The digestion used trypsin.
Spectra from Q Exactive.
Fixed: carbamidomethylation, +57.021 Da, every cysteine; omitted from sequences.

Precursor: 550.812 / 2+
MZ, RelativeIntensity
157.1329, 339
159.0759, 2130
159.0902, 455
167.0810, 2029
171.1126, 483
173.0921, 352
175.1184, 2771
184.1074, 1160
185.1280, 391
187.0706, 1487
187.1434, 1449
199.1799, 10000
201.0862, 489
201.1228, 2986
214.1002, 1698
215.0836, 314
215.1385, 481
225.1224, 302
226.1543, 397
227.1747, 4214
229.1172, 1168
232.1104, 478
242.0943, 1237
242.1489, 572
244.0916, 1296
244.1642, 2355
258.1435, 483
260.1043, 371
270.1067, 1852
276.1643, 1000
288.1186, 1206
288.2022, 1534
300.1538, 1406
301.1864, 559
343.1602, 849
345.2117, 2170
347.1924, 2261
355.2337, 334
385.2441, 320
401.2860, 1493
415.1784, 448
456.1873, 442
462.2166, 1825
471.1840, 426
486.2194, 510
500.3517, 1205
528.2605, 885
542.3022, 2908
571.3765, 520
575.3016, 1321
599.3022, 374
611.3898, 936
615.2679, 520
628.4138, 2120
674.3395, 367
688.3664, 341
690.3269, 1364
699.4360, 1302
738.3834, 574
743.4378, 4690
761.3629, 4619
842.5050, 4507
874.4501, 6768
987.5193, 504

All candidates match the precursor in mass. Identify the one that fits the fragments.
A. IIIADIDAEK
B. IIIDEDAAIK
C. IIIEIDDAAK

IIIADIDAEK, listed as A. Ion matches (b and y): 8 for A, 4 for B and 4 for C.

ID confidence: 0.99
Interpreted peaks: 347.1924 -> y3; 462.2166 -> y4; 575.3016 -> y5; 690.3269 -> y6; 761.3629 -> y7; 874.4501 -> y8; 987.5193 -> y9; 227.1747 -> b2; 258.1435 -> y2-H2O; 199.1799 -> a2; 542.3022 -> precursor-NH3^2; 300.1538 -> int. IAD; 415.1784 -> int. ADID
Probable second peptide in the scan: DATLQIITPK, 2+, precursor 550.32. Ions: 187.0706 -> b2; 244.1642 -> y2; 288.1186 -> b3; 345.2117 -> y3; 571.3765 -> y5; 699.4360 -> y6